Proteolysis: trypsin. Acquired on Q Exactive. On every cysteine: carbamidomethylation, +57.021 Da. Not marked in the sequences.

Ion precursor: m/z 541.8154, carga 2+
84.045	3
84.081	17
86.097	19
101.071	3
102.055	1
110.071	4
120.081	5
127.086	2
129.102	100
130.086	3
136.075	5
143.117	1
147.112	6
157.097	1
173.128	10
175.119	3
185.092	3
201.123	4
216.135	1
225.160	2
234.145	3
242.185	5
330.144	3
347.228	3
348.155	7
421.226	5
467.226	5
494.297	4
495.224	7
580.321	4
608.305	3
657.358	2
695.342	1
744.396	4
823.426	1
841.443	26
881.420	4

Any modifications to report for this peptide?
Nope.

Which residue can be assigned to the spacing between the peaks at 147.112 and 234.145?
Here the gap is 87.033, a match for serine (S) with its residue mass of 87.032.

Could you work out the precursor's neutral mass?
It is 1081.616 Da, since (m/z − 1.00728) × 2 gives that value.

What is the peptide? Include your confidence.
LKPSYFLSK
Estimated confidence: near certain, 99%

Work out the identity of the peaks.
129.102  y1-H2O
841.443  y7
86.097  imm. L/I
84.081  imm. K-NH3
495.224  int PSYF
348.155  int PSY
147.112  y1
136.075  imm. Y
242.185  b2
120.081  imm. F
421.226  y7++
744.396  y6
494.297  y4
234.145  y2
330.144  int PSY-H2O
347.228  y3
130.086  y1-NH3
608.305  int PSYFL
657.358  y5
225.160  b2-NH3
695.342  int PSYFLS
823.426  y7-H2O
216.135  y2-H2O

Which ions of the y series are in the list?
y1, y2, y3, y4, y5, y6 and y7.

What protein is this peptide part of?
Glycerol-3-phosphate dehydrogenase (DPMN_189351, A0A9D4DUQ8), residues 190 to 198.

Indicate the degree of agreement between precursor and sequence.
Using the theoretical m/z of 541.8159, one obtains an error of -0.9 ppm.